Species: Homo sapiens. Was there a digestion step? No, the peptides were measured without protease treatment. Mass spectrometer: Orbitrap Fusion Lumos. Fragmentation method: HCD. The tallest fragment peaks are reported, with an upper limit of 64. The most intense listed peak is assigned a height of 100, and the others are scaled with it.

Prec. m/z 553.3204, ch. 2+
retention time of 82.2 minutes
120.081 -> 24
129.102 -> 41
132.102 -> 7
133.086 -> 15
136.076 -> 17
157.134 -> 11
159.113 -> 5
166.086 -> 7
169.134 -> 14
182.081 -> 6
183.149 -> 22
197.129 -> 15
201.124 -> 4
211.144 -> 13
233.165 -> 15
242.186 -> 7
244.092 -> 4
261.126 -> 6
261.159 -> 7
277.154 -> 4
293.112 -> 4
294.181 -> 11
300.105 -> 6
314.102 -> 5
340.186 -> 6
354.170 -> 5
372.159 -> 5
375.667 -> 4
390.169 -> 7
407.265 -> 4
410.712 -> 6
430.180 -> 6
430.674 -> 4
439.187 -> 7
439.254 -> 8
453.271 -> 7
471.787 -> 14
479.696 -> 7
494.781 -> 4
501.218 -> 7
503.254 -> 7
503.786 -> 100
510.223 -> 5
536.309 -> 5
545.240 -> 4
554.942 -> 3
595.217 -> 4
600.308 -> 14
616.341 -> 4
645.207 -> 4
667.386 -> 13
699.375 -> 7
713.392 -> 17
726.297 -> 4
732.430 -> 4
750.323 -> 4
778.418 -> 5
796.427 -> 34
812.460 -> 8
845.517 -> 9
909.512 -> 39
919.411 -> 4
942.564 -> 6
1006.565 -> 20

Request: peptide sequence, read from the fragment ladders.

The uncharged mass of the precursor at m/z 553.3204 (2+) is 1104.626 Da.

y ladder (C-terminus first), start = water + proton (19.018):
y1 166.086: +147.068 = F
y2 294.181: +128.095 = K
y3 407.265: +113.084 = L/I
y5 667.386: +260.121 = a gap that could be L/I + M(+15.99), or P + Y
y6 796.427: +129.041 = E
y7 909.512: +113.085 = L/I
y8 1006.565: +97.053 = P
The whole peptide (MH+) lies 99.07 above the last y ion, matching V

b series read N-terminus first; origin at a proton (1.007):
b2 197.129: +196.122 = a gap that could be P + V
b4 439.254: +242.125 = a gap that could be E + L/I, or K + N
b6 699.375: +260.121 = a gap that could be L/I + M(+15.99), or P + Y
b7 812.460: +113.085 = L/I
The last b ion falls 275.16 short of MH+ minus water, which corresponds to a gap that could be F + K

Combined: VPLE<gap 260.121>LKF. These steps give only the mass of each gap. Any L could be I.

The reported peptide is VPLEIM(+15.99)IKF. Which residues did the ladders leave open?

IM(+15.99) accounts for the 260.121 gap (calc. 260.119).
Its calculated mass is 1104.625 Da, and the precursor gives 1104.626.

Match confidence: almost certain, 99%
Peak identities: F immonium at 120.081; y1 at 166.086; a2 at 169.134; internal PL-28 at 183.149; b2 at 197.129; internal PL at 211.144; internal IK at 242.186; internal IM(+15.99) at 261.126; y2-17 at 277.154; y2 at 294.181; internal PLE at 340.186; internal EIM(+15.99)-18 at 372.159; internal EIM(+15.99) at 390.169; y3 at 407.265; b4 at 439.254; internal PLEI at 453.271; y8-64(2+) at 471.787; y8-18(2+) at 494.781; internal LEIM(+15.99) at 503.254; y8(2+) at 503.786; internal PLEIM(+15.99) at 600.308; y5 at 667.386; b6 at 699.375; internal PLEIM(+15.99)I at 713.392; y6-64 at 732.430; y6-18 at 778.418; y6 at 796.427; b7 at 812.460; y7-64 at 845.517; y7 at 909.512; y8-64 at 942.564; y8 at 1006.565